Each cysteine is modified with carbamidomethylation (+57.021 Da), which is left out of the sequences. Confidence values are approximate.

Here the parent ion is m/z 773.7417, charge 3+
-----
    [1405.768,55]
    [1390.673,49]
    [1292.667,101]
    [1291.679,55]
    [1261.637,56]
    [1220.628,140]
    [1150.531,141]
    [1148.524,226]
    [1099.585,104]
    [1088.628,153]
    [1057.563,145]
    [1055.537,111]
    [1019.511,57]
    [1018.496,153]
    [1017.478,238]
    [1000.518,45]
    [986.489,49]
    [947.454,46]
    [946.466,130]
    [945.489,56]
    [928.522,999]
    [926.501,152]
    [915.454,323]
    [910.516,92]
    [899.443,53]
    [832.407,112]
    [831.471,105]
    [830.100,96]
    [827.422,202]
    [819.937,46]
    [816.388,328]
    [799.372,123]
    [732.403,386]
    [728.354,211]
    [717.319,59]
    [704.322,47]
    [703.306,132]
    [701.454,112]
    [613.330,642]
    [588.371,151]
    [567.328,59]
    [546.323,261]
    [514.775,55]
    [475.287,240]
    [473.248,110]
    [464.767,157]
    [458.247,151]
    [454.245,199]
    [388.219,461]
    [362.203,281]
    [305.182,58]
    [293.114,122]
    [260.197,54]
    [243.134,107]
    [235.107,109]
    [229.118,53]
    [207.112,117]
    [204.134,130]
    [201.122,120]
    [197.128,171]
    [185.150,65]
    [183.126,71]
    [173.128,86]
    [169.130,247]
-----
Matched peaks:
204.134 → y2 +GK
305.182 → y3 +T
362.203 → y4 +G
475.287 → y5 +I
546.323 → y6 +A
732.403 → y7 +W
831.471 → y8 +V
928.522 → y9 +P
464.767 → y9²⁺
1057.563 → y10 +E
1220.628 → y11 +Y
201.122 → b2 +IS
717.319 → b6
816.388 → b7 +V
915.454 → b8 +V
1099.585 → b10 +LA
910.516 → y9-H2O
173.128 → a2
197.128 → int PV
207.112 → int AY-CO
235.107 → int AY
293.114 → int YE
454.245 → int PVWA
567.328 → int PVWAI
Peptide: ISDWTNVVLAYEPVWAIGTGK
Conf.: 99%
Chemical formula: C109H163N25O31 | Matched intensity: 48% | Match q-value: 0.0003 | Precursor neutral mass: 2318.203 Da | Stretches of unproven order: I1-S2, D3-N6, L9-A10, G20-K21

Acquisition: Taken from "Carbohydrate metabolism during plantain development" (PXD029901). The sample is from Musa AAB Group. Lyophilized fruit pulp; phenol extraction with ammonium acetate precipitation; 20 µg protein trypsin digested, C18 spin column cleanup; Ultimate 3000 UPLC with Q Exactive Orbitrap; label-free quantification in Progenesis with Mascot search. Sample conditions: material: fruit pulp; extract: phenol extraction, ammonium acetate precipitation, tryptic digest. The proteins were cleaved with trypsin. Run on Q Exactive.